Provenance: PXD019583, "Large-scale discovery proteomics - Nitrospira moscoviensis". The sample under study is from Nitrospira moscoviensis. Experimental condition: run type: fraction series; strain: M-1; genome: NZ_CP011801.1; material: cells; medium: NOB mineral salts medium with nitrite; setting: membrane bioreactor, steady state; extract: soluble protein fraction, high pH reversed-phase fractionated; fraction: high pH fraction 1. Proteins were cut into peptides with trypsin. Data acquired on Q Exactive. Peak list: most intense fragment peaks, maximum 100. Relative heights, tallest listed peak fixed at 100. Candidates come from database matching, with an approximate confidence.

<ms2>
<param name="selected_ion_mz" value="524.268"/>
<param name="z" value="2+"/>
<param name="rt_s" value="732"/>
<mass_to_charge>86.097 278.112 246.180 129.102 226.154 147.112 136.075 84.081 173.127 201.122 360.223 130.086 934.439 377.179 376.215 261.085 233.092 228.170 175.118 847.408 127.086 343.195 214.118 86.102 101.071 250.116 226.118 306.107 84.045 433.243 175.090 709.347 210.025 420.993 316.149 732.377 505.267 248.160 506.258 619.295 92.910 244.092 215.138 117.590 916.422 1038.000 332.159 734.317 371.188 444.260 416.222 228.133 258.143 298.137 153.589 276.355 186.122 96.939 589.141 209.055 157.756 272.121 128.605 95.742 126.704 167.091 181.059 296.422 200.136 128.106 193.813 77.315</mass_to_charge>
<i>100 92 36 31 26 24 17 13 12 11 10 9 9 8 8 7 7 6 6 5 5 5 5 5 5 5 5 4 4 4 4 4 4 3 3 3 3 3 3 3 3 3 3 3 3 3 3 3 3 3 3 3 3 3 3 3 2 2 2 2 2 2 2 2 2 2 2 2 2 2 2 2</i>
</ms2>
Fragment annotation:
147.112,y1 +K
376.215,y3 +TQ
505.267,y4 +E
619.295,y5 +N
732.377,y6 +I
847.408,y7 +D
934.439,y8 +S
201.122,b2 +IS
316.149,b3 +D
129.102,y1-H2O
130.086,y1-NH3
258.143,y2-NH3
916.422,y8-H2O
298.137,b3-H2O
173.127,a2
84.045,Imm-E-H2O
84.081,Imm-K-NH3
86.097,Imm-L/I
101.071,Imm-Q
Call: ISDINETQK
Estimated confidence: 0.99
PTMs: none; Monoisotopic mass: 1046.5244 Da; Bonds covered: 7 of 8; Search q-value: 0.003; Protein: Peroxiredoxin (bcp3, A0A0K2GCR5); Location: 81-89; Observed mass: 1046.521 Da; Termini: one end was not made by the enzyme